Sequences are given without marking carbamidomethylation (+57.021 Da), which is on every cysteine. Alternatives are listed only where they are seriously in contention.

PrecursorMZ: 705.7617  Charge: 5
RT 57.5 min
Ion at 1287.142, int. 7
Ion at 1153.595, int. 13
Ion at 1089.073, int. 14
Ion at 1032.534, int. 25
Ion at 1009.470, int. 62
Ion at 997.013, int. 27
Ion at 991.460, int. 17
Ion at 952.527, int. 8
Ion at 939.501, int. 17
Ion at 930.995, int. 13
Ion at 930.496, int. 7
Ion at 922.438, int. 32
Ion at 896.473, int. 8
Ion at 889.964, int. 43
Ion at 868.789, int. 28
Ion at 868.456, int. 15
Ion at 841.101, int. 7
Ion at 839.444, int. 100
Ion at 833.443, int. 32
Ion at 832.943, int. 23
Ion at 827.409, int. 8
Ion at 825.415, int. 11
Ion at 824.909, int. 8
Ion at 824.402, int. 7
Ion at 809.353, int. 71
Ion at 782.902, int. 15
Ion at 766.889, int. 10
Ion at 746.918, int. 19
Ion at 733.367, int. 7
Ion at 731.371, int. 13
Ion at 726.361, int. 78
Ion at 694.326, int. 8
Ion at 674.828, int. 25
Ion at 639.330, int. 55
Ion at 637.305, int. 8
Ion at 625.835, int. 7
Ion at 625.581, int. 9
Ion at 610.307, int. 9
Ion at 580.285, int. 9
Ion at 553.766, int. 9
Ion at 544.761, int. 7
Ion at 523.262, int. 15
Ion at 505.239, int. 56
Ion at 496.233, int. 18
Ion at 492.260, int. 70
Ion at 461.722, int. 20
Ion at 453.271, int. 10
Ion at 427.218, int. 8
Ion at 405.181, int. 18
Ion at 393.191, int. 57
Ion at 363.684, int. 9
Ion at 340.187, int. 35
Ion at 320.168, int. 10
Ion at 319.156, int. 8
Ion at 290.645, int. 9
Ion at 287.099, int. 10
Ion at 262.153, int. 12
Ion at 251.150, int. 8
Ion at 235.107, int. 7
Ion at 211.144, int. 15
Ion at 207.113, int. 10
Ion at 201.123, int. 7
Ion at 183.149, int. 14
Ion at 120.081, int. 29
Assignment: HLGSQGGGDLSPLELADVNGDGLRDVLLSFVMSR (confidence 99%)
Modifications: none
Molecular formula: C151H246N44O51S
Precursor mass error: -0.2 ppm
Matched intensity: 95%
Bonds covered: 24 of 33
Protein match: Protein FAM234B (FAM234B, A2RU67)
Protein's organism: Homo sapiens
Precursor neutral mass: 3523.772 Da
Residues whose order the peaks leave open: H1-L2, G3-Q5, G20-D21, G22-V26, S33-R34
Peak labels: 120.081 imm. F, 183.149 int(PL-CO), 201.123 int(LS), 207.113 int(SF-CO), 211.144 int(PL), 235.107 int(SF), 251.150 b2, 262.153 y2, 287.099 int(NGD), 290.645 b6++, 319.156 b7++, 320.168 y5++, 340.187 int(PLE), 363.684 y6++, 393.191 y3, 405.181 b9++, 427.218 int(SPLE), 453.271 int(PLEL), 461.722 b10++, 492.260 y4, 496.233 b11-H2O++, 505.239 b11++, 523.262 b5, 544.761 b12-H2O++, 553.766 b12++, 580.285 b6, 610.307 b13++, 637.305 b7, 639.330 y5, 674.828 b14++, 694.326 b8, 726.361 y6, 731.371 b15++, 746.918 y13++, 766.889 b16++, 809.353 b9, 824.402 b17++, 824.909 b17++ isotope, 825.415 b17++ 2nd isotope, 832.943 y15++, 833.443 y15++ isotope, 839.444 y7, 868.456 y24+++, 868.789 y24+++ isotope, 889.964 y16++, 922.438 b10, 930.496 y17-H2O++, 930.995 y17-H2O++ isotope, 939.501 y17++, 952.527 y8, 991.460 b11-H2O, 997.013 y18++, 1009.470 b11, 1032.534 y19++, 1089.073 y20++, 1153.595 y21++, 1287.142 b26++

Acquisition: Sample organism: Homo sapiens. For digestion, trypsin was used. Fragmentation by HCD.